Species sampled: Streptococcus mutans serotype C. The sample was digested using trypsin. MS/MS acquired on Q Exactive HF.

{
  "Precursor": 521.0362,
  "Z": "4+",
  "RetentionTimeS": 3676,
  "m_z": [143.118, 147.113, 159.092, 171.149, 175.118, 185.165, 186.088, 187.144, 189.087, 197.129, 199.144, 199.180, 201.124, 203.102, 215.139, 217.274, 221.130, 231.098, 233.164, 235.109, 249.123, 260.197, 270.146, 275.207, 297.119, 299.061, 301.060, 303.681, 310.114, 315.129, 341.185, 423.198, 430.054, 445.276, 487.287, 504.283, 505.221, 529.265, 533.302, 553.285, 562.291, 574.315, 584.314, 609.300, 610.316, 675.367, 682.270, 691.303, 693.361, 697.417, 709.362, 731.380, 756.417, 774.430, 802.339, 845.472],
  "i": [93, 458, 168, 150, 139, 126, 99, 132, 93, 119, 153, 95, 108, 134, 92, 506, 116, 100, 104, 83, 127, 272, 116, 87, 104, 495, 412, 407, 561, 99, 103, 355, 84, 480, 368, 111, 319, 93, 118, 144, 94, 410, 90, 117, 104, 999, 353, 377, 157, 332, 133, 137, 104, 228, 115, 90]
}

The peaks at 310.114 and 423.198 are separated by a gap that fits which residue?
The interval measures 113.084 and matches leucine or isoleucine (L/I), residue mass 113.084.

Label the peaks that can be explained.
y1 +K 147.113, y2 +L 260.197, y4 +GQ 445.276, y5 +E 574.315, y6 +T 675.367, y7 +V 774.430, y8 +A 845.472, b3 +DGH 310.114, b4 +L 423.198, b6 +VS 609.300, b11^2 562.291, y7-H2O 756.417, b11-H2O^2 553.285, b12-NH3^2 610.316, int. EGQ-H2O 297.119, int. EGQ 315.129

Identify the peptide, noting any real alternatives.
{"DGHLVSKDGLTIAVTEGQLK": 0.99}